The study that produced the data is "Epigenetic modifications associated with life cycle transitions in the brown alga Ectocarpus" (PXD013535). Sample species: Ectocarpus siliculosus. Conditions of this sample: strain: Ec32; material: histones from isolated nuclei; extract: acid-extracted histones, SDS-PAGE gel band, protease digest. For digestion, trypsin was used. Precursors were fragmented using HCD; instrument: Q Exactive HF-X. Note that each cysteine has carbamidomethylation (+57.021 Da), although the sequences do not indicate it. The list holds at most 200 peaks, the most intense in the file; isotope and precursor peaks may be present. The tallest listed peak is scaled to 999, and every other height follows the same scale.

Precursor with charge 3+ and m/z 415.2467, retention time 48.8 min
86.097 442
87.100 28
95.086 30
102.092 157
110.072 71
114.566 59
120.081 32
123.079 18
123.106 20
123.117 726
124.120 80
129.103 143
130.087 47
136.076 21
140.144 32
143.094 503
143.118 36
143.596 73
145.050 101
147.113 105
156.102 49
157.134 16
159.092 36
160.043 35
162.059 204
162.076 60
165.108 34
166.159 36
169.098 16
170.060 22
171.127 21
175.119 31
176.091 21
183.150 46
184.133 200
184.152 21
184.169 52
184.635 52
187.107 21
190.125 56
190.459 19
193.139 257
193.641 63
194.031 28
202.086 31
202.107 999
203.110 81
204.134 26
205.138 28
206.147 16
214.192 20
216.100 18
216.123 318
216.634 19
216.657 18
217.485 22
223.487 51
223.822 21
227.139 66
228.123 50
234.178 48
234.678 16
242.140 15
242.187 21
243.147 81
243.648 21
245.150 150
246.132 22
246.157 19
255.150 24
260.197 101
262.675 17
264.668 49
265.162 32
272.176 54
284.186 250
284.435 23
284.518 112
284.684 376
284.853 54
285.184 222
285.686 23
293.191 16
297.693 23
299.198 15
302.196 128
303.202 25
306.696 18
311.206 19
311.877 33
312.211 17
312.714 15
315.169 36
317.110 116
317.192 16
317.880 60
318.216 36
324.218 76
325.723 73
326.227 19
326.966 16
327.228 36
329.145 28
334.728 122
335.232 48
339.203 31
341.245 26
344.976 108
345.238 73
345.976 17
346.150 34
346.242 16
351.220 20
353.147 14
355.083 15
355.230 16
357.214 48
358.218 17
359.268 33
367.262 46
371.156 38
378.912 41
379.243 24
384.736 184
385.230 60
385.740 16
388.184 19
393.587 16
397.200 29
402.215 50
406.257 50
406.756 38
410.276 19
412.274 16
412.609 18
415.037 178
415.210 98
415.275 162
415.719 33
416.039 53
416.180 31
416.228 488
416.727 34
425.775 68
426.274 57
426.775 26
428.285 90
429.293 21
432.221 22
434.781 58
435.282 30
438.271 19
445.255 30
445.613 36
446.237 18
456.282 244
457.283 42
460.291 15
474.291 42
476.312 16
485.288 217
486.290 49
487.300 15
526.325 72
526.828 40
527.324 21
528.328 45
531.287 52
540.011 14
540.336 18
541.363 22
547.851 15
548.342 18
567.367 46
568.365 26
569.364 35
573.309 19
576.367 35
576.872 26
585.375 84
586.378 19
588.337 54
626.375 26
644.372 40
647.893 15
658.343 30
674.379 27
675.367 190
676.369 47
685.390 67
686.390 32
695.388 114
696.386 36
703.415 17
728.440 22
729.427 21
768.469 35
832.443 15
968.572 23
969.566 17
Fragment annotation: 147.113 y1 +K | 260.197 y2 +L | 359.268 y3 +V | 474.291 y4 +D | 588.337 y5 +N | 675.367 y6 +S | 242.187 b2 +KL | 357.214 b3 +D | 456.282 b4 +V | 569.364 b5 +I | 129.103 y1-H2O | 130.087 y1-NH3 | 658.343 y6-NH3 | 339.203 b3-H2O | 438.271 b4-H2O | 214.192 a2 | 428.285 a4 | 86.097 imm L/I | 87.100 imm L/I isotope | 358.218 b3 isotope | 457.283 b4 isotope | 676.369 y6 isotope
Putative IDs:
  KLDVISNDVLK, fairly high
Modified residues: none
Molecular formula: C55H98N14O18
Matched intensity: 14%
Bonds covered: 9 of 10
Source protein: fructose-bisphosphatase (FBP, D8LLS2)
Observed mass: 1242.718 Da
Stretches of unproven order: K1-L2
Probable co-eluting peptide: WLVDAAR, 2+, precursor 415.73. Ions: 175.119 y1 | 246.157 y2 | 317.192 y3 | 432.221 y4 | 531.287 y5 | 644.372 y6